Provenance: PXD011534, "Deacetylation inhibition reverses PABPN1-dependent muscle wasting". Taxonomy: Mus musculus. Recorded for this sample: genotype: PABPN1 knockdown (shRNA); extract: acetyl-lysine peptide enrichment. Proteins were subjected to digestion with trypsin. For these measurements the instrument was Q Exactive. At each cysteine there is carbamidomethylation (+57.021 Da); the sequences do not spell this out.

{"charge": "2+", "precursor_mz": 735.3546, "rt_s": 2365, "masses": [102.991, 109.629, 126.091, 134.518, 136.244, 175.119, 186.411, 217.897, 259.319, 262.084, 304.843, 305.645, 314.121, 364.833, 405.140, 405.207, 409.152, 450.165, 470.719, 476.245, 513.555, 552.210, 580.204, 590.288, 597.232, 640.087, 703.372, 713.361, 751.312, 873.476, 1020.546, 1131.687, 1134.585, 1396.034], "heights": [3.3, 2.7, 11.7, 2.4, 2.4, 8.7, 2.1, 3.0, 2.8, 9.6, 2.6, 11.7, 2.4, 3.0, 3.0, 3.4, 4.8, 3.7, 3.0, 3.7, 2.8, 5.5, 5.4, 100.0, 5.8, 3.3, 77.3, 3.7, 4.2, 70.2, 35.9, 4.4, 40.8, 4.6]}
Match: STM[+15.9949]NFK[+42.0106]IGGATER
Probability correct: 99%
Alternative assignments: none
Modifications: oxidation on M3 and acetylation on K6; Elemental formula: C61H100N18O22S; Theoretical neutral mass: 1468.6980 Da; Precursor mass error: -2.3 ppm; Matched intensity: 84%; Bond coverage: 8 of 12; Organism: Mus musculus; Order not shown by the fragments: S1-M3, T11-E12
Fragment matches:
imm(K(ac)-NH3) 126.09
y1+ 175.12
int. M[+15.9949]N 262.08
y3+ 405.21
int. M[+15.9949]NF 409.15
b4+ 450.17
y4+ 476.25
b5-NH3+ 580.20
y6+ 590.29
b5+ 597.23
y7+ 703.37
y8+ 873.48
y9+ 1020.55
y10+ 1134.59